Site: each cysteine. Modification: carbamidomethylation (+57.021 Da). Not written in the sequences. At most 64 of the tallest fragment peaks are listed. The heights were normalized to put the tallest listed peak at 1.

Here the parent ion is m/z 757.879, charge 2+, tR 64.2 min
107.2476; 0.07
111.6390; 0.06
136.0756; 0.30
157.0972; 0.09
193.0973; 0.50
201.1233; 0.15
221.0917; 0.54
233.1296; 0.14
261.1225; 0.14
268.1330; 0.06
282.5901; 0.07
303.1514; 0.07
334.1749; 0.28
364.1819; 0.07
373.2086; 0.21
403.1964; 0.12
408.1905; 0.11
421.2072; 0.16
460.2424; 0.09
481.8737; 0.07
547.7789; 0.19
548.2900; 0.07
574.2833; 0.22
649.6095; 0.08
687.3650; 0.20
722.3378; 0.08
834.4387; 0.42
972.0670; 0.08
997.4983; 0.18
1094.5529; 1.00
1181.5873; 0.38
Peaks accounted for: 373.2086 -> y3, 460.2424 -> y4, 574.2833 -> y5, 687.3650 -> y6, 834.4387 -> y7, 997.4983 -> y8, 1094.5529 -> y9, 547.7789 -> y9^2, 1181.5873 -> y10, 221.0917 -> b2, 334.1749 -> b3, 421.2072 -> b4, 403.1964 -> b4-18, 193.0973 -> a2, 201.1233 -> int LS, 233.1296 -> int PY-28, 261.1225 -> int PY, 408.1905 -> int PYF, 136.0756 -> immonium Y
Candidate: GYLSPYFINSPEK (prob. 0.99)
Chemical formula: C72H103N15O21 | Explained intensity: 86% | Bond coverage: 9 of 12 | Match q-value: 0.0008 | Source protein: Chaperonin GroEL (groL, A0A0X8P2I1) | Taxon: Alcaligenes xylosoxydans | Precursor neutral mass: 1513.743 Da

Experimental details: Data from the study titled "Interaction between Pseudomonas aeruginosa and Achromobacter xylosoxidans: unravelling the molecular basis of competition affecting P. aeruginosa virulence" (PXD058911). Species in the dataset: Pseudomonas aeruginosa and Achromobacter xylosoxidans. Proteins were cut into peptides with trypsin. MS instrument: Q Exactive HF.